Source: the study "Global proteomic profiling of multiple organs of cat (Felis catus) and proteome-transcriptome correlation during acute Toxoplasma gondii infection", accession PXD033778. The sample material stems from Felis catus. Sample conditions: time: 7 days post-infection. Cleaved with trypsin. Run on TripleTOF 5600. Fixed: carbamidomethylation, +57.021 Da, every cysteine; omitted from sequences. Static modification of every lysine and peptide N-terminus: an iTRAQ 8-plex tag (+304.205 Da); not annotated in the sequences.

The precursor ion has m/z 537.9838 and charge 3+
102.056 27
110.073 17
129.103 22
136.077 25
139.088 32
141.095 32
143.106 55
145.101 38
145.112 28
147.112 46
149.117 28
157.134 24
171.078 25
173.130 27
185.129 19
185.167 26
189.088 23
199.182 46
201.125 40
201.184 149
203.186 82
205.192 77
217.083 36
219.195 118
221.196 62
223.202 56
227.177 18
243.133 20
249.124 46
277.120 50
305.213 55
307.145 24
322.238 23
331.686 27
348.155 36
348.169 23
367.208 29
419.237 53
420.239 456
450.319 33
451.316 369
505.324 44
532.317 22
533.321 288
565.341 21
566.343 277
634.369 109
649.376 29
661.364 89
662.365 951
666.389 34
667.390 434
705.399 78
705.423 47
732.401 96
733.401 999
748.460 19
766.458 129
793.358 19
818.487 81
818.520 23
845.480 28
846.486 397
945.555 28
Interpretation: DLEALVTDK (99%)
Mods: only the fixed ones
Error: -2.8 ppm
Share of listed intensity explained: 73%
Protein: Phosphoglucomutase 5 (PGM5, A0ABI7ZEQ0)
Taxon: Felis catus
Observed mass: 1610.930 Da
Order taken from the database: none
Peak annotations: 102.056 immonium E | 157.134 internal AL-CO | 185.129 internal AL | 189.088 internal TD-CO | 201.125 internal VT | 217.083 internal TD | 243.133 internal LE | 305.213 tag ion | 420.239 b1 | 451.316 y1 | 505.324 a2 | 533.321 b2 | 566.343 y2 | 634.369 a3 | 649.376 y3-H2O | 662.365 b3 | 667.390 y3 | 733.401 b4 | 766.458 y4 | 818.487 a5 | 846.486 b5 | 945.555 b6